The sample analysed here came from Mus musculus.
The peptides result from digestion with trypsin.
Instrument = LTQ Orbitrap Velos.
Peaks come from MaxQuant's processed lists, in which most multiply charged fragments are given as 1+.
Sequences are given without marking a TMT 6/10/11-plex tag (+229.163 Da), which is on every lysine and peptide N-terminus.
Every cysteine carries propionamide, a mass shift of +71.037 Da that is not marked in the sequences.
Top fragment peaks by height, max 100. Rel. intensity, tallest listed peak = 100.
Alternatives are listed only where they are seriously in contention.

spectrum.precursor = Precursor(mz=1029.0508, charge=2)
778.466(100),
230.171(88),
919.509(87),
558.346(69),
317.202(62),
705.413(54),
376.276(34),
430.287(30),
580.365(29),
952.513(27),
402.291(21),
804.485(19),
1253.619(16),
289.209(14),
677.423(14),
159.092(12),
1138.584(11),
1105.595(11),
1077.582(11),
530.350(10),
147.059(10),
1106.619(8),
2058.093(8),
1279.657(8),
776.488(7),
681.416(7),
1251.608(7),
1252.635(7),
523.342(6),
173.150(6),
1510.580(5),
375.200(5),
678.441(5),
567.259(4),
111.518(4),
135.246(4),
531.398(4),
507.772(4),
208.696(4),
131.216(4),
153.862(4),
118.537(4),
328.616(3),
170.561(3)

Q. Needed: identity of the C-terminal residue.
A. It is lysine (K).

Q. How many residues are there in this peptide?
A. 13 residues long.

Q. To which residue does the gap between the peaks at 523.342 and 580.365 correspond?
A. The interval measures 57.023 and matches glycine (G), residue mass 57.021.

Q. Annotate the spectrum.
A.
ion	m/z
immonium W	159.092
cleaved tag	230.171
a1	289.209
b1	317.202
y1	376.276
a2	402.291
b2	430.287
y2	523.342
a3	530.350
b3	558.346
y3	580.365
a4	677.423
y4	681.416
b4	705.413
a5	776.488
y5	778.466
b5	804.485
b6	919.509
y6	952.513
b7	1105.595
y7	1138.584
y8	1253.619

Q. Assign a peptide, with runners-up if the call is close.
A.
1. SIQFVDWCPTGFK, probability 0.99

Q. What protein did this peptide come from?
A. Tubulin alpha-1B chain (Tuba1b, P05213), residues 340 to 352; it is shared, with other genes numbering 1.